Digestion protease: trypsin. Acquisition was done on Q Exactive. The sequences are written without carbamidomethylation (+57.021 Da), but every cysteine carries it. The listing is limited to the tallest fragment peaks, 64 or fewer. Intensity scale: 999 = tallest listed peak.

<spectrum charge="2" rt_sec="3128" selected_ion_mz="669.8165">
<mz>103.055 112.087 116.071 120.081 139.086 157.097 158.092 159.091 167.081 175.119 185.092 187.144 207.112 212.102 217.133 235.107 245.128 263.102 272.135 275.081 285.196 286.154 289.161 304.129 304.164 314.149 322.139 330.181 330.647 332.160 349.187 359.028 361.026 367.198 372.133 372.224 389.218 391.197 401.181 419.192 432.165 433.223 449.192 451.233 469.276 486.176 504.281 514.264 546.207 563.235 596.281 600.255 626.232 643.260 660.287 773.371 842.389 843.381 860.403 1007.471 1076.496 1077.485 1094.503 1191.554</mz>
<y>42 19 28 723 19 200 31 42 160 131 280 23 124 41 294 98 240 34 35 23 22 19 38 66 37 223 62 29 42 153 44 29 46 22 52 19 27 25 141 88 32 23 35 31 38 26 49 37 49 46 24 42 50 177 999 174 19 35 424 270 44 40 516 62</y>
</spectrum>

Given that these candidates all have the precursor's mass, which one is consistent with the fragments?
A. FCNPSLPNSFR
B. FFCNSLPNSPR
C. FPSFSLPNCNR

The answer is C, FPSFSLPNCNR. Matched b and y ions per candidate: 4 for A, 3 for B and 14 for C.

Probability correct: 99%
Peaks accounted for: 175.119 -> y1 +R | 289.161 -> y2 +N | 449.192 -> y3 +C | 563.235 -> y4 +N | 660.287 -> y5 +P | 330.647 -> y5 2+ | 773.371 -> y6 +L | 860.403 -> y7 +S | 1007.471 -> y8 +F | 1094.503 -> y9 +S | 1191.554 -> y10 +P | 596.281 -> y10 2+ | 245.128 -> b2 +FP | 332.160 -> b3 +S | 158.092 -> y1-NH3 | 272.135 -> y2-NH3 | 432.165 -> y3-NH3 | 546.207 -> y4-NH3 | 643.260 -> y5-NH3 | 842.389 -> y7-H2O | 843.381 -> y7-NH3 | 1076.496 -> y9-H2O | 1077.485 -> y9-NH3 | 314.149 -> b3-H2O | 217.133 -> a2 | 304.164 -> a3 | 157.097 -> internal PS-CO | 167.081 -> internal PS-H2O | 185.092 -> internal PS | 207.112 -> internal SF-CO | 212.102 -> internal PN | 235.107 -> internal SF | 275.081 -> internal NC | 304.129 -> internal SFS-H2O | 322.139 -> internal SFS | 372.133 -> internal PNC | 419.192 -> internal PSFS | 486.176 -> internal PNCN | 112.087 -> R-NH3 immonium | 120.081 -> F immonium